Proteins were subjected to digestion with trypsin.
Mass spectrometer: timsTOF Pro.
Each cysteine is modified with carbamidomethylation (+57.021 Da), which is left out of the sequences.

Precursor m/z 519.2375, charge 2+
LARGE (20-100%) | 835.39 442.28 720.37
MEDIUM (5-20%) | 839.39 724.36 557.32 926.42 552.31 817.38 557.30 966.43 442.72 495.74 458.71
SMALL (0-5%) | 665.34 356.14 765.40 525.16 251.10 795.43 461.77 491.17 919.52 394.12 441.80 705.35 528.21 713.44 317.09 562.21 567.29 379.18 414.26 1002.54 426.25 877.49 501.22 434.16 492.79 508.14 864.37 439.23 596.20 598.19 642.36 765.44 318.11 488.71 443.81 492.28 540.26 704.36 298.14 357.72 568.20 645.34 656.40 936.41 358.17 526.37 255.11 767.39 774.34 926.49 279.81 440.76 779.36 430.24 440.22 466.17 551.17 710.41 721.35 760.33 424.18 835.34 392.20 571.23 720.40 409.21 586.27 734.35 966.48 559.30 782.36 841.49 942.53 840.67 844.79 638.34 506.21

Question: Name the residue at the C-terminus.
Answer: R (arginine).

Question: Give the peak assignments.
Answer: b3 (318.11) | internal-DYD (394.12) | y4 (442.28) | y5 (557.30) | b5 (596.20) | y6 (720.37) | y7-H2O (817.38) | y7 (835.39) | y8 (966.43)

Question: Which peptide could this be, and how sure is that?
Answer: AMDYDPAVR, near certain, 99%

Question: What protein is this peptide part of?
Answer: AtzE family amidohydrolase (CCNA_02696, A0A0H3CAH9), residues 325 to 333.

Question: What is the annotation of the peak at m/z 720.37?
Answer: m/z 720.37 represents y6, namely the last 6 residues (YDPAVR), charge 1+.